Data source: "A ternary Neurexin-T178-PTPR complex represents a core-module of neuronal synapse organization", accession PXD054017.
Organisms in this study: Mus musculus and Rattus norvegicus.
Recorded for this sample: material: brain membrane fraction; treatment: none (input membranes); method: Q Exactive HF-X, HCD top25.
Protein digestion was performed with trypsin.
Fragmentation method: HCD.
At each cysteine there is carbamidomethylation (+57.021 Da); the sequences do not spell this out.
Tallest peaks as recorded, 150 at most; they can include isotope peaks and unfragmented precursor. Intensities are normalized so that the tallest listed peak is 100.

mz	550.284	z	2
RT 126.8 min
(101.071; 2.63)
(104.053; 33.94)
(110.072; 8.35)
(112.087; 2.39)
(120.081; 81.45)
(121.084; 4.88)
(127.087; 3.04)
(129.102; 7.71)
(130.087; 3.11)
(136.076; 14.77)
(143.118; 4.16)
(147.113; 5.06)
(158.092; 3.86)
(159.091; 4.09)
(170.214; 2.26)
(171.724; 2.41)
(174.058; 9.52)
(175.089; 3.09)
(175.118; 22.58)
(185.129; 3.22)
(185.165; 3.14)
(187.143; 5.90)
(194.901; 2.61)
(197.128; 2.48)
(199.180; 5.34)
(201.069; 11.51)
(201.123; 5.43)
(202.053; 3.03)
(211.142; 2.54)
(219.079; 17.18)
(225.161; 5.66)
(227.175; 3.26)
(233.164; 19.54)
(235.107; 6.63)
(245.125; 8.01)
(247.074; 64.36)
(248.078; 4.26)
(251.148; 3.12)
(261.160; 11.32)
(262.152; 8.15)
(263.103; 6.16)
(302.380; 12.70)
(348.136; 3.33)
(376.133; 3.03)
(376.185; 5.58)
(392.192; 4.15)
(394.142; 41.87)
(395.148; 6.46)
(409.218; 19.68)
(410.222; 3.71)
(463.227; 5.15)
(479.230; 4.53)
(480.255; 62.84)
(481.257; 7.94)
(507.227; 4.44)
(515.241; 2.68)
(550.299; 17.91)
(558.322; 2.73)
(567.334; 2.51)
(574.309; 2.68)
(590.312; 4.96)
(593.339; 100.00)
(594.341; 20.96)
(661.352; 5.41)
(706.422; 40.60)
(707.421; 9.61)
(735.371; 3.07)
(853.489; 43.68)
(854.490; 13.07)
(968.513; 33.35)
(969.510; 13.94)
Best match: MDFLLAFSR [0.99]
Mods: none; Molecular formula: C51H78N12O13S; Intensity explained: 81%; Bonds covered: 8 of 8; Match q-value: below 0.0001; Precursor neutral mass: 1098.553 Da
Ions assigned:
104.053  imm(M)
112.087  imm(R-NH3)
120.081  imm(F)
121.084  imm(F) M+1
158.092  y1-NH3
175.118  y1
185.129  int. LA
199.180  int. LL-CO
219.079  a2
227.175  int. LL
233.164  int. FL-CO
235.107  int. FS
245.125  y2-NH3
247.074  b2
248.078  b2 M+1
261.160  int. FL
262.152  y2
263.103  int. DF
376.133  b3-H2O
376.185  int. DFL
392.192  y3-NH3
394.142  b3
395.148  b3 M+1
409.218  y3
410.222  y3 M+1
463.227  y4-NH3
479.230  a4
480.255  y4
481.257  y4 M+1
507.227  b4
593.339  y5
594.341  y5 M+1
706.422  y6
707.421  y6 M+1
853.489  y7
854.490  y7 M+1
968.513  y8
969.510  y8 M+1